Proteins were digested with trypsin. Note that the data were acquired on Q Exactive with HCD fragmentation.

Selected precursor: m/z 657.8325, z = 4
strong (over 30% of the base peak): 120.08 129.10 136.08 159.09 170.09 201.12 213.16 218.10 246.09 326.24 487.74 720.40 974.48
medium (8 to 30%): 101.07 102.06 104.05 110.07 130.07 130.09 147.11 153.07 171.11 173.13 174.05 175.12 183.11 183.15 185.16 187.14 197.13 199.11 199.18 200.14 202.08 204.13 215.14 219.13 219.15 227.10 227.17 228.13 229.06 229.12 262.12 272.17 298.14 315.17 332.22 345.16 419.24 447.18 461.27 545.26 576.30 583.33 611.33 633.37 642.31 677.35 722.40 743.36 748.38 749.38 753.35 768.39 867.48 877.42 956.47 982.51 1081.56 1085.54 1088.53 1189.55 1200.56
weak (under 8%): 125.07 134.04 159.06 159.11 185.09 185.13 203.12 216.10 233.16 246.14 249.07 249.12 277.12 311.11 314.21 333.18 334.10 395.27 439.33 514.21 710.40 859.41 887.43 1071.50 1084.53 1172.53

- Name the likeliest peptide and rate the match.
  NMVFNLHVGISNLTNPEATDKEGK - secure, 99%

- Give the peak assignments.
  102.06,imm. E
104.05,imm. M
110.07,imm. H
120.08,imm. F
129.10,y(1)-H2O
130.09,y(1)-NH3
147.11,y(1)
204.13,y(2)
218.10,a(2)
229.06,b(2)-NH3
246.09,b(2)
298.14,int. PEA
315.17,y(3)-H2O
333.18,y(3)
345.16,b(3)
461.27,y(4)
487.74,y(9)++
514.21,int. PEATD
576.30,y(5)
642.31,int. PEATDK
677.35,y(6)
743.36,y(14)-H2O++
748.38,y(7)
859.41,y(8)-H2O
877.42,y(8)
956.47,y(9)-H2O
974.48,y(9)
1071.50,y(10)-NH3
1084.53,b(20)++
1088.53,y(10)
1172.53,y(11)-NH3
1189.55,y(11)